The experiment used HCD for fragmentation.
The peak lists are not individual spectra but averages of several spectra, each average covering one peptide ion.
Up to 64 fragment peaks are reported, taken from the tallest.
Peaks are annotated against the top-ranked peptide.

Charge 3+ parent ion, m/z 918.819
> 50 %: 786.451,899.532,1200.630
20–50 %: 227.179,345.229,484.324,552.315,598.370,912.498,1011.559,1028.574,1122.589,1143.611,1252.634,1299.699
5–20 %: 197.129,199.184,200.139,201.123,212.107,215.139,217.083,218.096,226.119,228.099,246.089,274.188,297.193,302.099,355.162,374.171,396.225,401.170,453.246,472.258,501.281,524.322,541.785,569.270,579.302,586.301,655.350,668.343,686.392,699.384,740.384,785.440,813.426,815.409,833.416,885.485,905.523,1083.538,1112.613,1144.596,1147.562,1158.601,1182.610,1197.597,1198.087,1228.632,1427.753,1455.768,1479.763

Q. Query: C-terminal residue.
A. Arginine [R].

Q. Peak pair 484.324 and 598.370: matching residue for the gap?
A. The interval measures 114.046 and matches asparagine (N), residue mass 114.043.

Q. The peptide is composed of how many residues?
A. Its length is 29 residues.

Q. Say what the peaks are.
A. 274.188 (y2), 484.324 (y4), 598.370 (y5), 786.451 (y7), 899.532 (y8), 1028.574 (y9), 1143.611 (y10), 1200.630 (y11), 1299.699 (y12), 1427.753 (y14), 396.225 (b5), 453.246 (b6), 552.315 (b7), 699.384 (b8), 813.426 (b9), 912.498 (b10), 1011.559 (b11), 1112.613 (b12), 1455.768 (b17), 1182.610 (y11-H2O), 200.139 (a3), 524.322 (a7), 785.440 (a9), 197.129 (internal-VP), 201.123 (internal-VT), 212.107 (internal-NP), 215.139 (internal-LT), 226.119 (internal-PAG), 302.099 (internal-GN[Deamidated]E), 401.170 (internal-VGN[Deamidated]E), 472.258 (internal-PAGVF), 586.301 (internal-PAGVFN), 1144.596 (y10 13C)

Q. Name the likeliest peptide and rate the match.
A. AGVPAGVFNVVTGSAGAVGN[Deamidated]ELTSNPLVR - very high

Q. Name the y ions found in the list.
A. y2, y4, y5, y7, y8, y9, y10, y11, y12 and y14.

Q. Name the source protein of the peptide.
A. Succinate-semialdehyde dehydrogenase [NADP(+)] GabD (gabD, P25526), residues 199 to 227.